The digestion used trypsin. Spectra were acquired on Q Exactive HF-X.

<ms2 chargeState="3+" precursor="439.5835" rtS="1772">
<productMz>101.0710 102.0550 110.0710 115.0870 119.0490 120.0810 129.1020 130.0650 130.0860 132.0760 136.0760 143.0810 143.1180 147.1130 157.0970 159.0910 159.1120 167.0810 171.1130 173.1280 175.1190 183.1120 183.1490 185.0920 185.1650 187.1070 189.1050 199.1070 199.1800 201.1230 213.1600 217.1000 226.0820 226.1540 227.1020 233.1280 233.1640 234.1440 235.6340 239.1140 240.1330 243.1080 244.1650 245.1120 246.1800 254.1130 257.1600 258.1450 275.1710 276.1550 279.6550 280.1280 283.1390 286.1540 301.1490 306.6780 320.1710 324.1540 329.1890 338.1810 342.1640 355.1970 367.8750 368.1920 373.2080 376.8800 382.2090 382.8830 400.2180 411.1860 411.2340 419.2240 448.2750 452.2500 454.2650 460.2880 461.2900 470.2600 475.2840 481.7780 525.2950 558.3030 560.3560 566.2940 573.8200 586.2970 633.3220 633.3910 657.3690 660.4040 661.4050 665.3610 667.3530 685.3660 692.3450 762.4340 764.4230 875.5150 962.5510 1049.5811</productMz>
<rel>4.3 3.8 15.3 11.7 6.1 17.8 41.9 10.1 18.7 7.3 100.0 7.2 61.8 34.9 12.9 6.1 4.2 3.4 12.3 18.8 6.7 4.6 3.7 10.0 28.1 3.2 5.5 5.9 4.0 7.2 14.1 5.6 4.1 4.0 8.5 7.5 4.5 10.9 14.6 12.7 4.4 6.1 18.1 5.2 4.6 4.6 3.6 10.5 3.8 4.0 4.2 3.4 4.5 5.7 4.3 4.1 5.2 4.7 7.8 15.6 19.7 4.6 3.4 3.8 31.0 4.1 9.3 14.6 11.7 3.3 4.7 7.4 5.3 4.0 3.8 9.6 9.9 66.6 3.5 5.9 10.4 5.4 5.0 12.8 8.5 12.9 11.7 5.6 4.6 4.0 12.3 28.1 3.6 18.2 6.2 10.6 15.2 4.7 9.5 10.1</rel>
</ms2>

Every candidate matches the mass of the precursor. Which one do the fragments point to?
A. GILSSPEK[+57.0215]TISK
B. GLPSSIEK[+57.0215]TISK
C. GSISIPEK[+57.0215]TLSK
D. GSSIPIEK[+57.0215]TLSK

Which one? B, GLPSSIEK[+57.0215]TISK. Matched b and y ions: 7 for A, 13 for B, 6 for C and 6 for D.

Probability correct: 0.90
Ions assigned: y1 (147.11) | y2 (234.14) | y4 (448.28) | y5 (633.39) | y6 (762.43) | y7 (875.52) | y8 (962.55) | y8++ (481.78) | y9 (1049.58) | y9++ (525.30) | y10++ (573.82) | y10+++ (382.88) | b2 (171.11) | b4 (355.20) | y1-H2O (129.10) | y1-NH3 (130.09) | y6-NH3++ (373.21) | a2 (143.12) | imm(E) (102.06)